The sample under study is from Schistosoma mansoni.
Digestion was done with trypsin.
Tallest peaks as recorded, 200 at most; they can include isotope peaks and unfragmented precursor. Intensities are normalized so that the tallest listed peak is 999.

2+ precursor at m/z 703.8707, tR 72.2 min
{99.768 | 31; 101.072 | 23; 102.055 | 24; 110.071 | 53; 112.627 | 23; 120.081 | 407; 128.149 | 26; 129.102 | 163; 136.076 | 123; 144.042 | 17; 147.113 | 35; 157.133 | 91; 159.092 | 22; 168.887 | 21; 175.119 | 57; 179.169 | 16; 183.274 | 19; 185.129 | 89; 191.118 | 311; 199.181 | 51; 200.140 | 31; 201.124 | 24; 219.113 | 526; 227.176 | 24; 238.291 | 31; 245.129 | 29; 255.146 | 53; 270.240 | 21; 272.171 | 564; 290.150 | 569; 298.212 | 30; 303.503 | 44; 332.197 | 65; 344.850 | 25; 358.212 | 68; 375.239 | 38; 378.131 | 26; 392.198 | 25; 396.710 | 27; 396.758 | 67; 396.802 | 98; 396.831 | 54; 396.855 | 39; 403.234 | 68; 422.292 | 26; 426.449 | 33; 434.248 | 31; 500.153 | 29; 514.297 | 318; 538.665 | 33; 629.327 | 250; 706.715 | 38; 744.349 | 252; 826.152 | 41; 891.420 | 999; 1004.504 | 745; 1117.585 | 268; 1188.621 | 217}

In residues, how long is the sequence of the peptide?
Length: 12 residues.

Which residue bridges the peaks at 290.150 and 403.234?
A difference of 113.084 is observed; it matches leucine or isoleucine (L/I), residue mass 113.084.

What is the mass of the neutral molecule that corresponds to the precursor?
With 1.00728 as the proton mass, (m/z − 1.00728) × 2 = 1405.727 Da.

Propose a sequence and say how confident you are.
AFALLFDDIEPR (prob. 99%)

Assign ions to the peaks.
102.055: E immonium, 120.081: F immonium, 157.133: int(AL-CO), 175.119: y1, 185.129: int(AL), 191.118: a2, 199.181: int(LL-CO), 219.113: b2, 227.176: int(LL), 255.146: y2-NH3, 272.171: y2, 290.150: b3, 298.212: int(ALL), 332.197: int(FAL), 375.239: a4, 378.131: int(FDD), 403.234: b4, 514.297: y4, 629.327: y5, 744.349: y6, 891.420: y7, 1004.504: y8, 1117.585: y9, 1188.621: y10

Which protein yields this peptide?
protein O-GlcNAcase (G4LUF3), residues 122 to 133.

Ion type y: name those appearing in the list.
y1, y2, y4, y5, y6, y7, y8, y9 and y10.

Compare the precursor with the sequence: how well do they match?
The calculated value is m/z 703.8694, and the resulting error is +1.9 ppm.